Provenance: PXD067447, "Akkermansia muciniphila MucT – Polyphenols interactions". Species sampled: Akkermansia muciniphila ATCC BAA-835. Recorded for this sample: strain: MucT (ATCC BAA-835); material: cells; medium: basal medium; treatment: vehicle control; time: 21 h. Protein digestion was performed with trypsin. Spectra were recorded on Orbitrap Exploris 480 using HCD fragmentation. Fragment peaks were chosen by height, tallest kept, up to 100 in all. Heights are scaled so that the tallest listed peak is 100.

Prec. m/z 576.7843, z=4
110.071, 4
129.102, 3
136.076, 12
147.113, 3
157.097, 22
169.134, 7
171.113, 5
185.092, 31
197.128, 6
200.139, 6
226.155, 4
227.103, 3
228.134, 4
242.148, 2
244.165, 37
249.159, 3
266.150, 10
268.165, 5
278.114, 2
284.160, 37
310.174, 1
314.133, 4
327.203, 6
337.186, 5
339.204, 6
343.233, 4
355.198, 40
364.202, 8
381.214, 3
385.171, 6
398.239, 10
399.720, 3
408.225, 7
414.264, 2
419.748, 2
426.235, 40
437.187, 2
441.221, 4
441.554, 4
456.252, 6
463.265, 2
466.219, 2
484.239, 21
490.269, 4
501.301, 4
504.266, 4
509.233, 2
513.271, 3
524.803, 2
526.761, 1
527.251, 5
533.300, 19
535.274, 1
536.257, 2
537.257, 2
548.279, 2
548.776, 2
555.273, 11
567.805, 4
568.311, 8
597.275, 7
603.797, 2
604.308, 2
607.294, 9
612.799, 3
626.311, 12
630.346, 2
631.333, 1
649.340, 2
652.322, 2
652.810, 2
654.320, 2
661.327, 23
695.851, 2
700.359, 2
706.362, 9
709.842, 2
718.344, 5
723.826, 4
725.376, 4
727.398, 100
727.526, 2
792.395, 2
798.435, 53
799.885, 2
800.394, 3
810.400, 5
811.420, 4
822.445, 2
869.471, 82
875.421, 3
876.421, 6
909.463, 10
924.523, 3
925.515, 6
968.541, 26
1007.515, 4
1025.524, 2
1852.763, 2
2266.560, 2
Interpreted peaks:
147.113  y1+
548.279  y9++
612.799  y10++
661.327  y11++
441.221  y11+++
718.344  y12++
799.885  y13++
437.187  b5+
536.257  b6+
607.294  b7+
706.362  b8+
129.102  y1-H2O+
603.797  y10-H2O++
652.322  y11-H2O++
652.810  y11-NH3++
709.842  y12-NH3++
876.421  y15-NH3++
110.071  imm H
136.076  imm Y
441.554  y11+++ isotope
548.776  y9++ isotope
800.394  y13++ isotope
ID: NGGHAVAVYNPEDETGRSFRK
Estimated confidence: probable, 90%
Lower-ranked matches: none close
Mods: none
Monoisotopic mass: 2303.1043 Da
Intensity explained: 12%
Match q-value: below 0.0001
Source protein: Haloacid dehalogenase-like hydrolase (Amuc_0680, B2UPY2)
Probable second peptide in the scan: SPVAAPESAVPK (2+), giving b2+ 185.092, y2+ 244.165, b3+ 284.160, y3+ 343.233, b4+ 355.198, b5+ 426.235, y5+ 501.301, y6+ 630.346, y7+ 727.398, y8+ 798.435, b9+ 810.400, y9+ 869.471, b10+ 909.463, y10+ 968.541